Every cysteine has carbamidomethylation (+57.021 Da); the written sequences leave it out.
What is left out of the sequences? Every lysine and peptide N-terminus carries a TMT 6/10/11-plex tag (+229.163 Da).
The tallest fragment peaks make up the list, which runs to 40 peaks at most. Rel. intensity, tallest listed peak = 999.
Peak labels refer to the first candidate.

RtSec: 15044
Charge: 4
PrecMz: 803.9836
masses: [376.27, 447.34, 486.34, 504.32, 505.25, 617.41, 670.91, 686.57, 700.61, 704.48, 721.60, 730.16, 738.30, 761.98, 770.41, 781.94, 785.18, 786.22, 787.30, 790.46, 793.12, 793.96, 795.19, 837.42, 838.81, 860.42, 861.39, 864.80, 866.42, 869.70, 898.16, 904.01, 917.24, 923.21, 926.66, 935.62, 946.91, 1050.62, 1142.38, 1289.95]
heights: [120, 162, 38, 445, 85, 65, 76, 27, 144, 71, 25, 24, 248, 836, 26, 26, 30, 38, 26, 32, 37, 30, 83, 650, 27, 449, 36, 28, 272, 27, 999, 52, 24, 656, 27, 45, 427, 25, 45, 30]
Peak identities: [(376.27, "y1+"), (447.34, "y2+"), (486.34, "y3-H2O+"), (504.32, "y3+"), (505.25, "y3+ isotope"), (617.41, "y4+"), (704.48, "y5+"), (926.66, "b13-H2O++"), (935.62, "b13++")]
Rank 1: NPDKNVVFSPLSISAALAILSLGAK
Confidence in the match: high
Runners-up: none
Mass error: -3.1 ppm; Cleavages seen: 6 of 24; Order not fixed by the main ion series: N1-I13, S14-L20

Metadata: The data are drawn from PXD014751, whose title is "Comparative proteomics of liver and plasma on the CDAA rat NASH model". The analysed material came from Rattus norvegicus. Sample conditions: strain: Han Wistar (RjHan:WI); time: 12 weeks on diet; diet: CDAA and CSAA animals mixed in one TMT plex. Proteolysis: trypsin. Spectra were recorded on Orbitrap Fusion Lumos using CID fragmentation. Fragment masses are of low resolution, good to about 0.5 m/z.